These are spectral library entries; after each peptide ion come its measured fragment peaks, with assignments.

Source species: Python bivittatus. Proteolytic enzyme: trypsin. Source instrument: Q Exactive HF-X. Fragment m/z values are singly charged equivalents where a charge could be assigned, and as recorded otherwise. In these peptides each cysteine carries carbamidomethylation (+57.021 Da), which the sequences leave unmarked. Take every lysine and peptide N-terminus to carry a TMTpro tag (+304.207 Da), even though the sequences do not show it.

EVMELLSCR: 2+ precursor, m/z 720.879
110.072 6
120.081 10
158.092 2 y1-NH3
175.119 10 y1
230.170 6
233.180 3
248.070 2
305.214 7 whole tag
318.123 3 y2-NH3
323.225 5
335.150 2 y2
388.288 3
405.155 4 y3-NH3
406.262 2 a1
420.241 4
422.181 2 y3
434.257 7 b1
451.320 5
533.325 6 b2
535.266 2 y4
648.350 5 y5
649.352 5
657.425 3
664.365 4 b3
703.394 2
793.408 14 b4
842.545 2
906.495 2 b5
907.494 5
909.432 2
1008.503 10
1020.580 3
1038.666 5
1212.586 6
1263.589 3
1268.608 17
1281.615 21
1285.631 100
1313.625 7
1441.750 41
Estimated probability: 0.99

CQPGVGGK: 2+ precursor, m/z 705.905
230.170 14
233.180 5
305.214 8 whole tag
321.209 3
374.236 3
437.250 6 a1
451.320 7 y1
465.245 25 b1
482.272 5
502.295 6
508.341 7 y2
565.310 12 a2
565.363 26 y3
593.304 36 b2
610.294 3
655.390 4
658.369 4
661.380 2
662.385 2
663.386 6
664.431 5 y4
721.453 7 y5
747.378 9 b4
818.451 7 a5
818.505 62 y6
846.446 16 b5
903.468 5 b6
928.553 2
929.539 8 y7-NH3
946.564 3 y7
960.488 3 b7
1106.594 4
1178.626 3
1181.639 5
1232.641 4
1237.661 7
1249.664 36
1255.683 78
1393.776 5
1410.801 100 precursor
Estimated probability: 0.99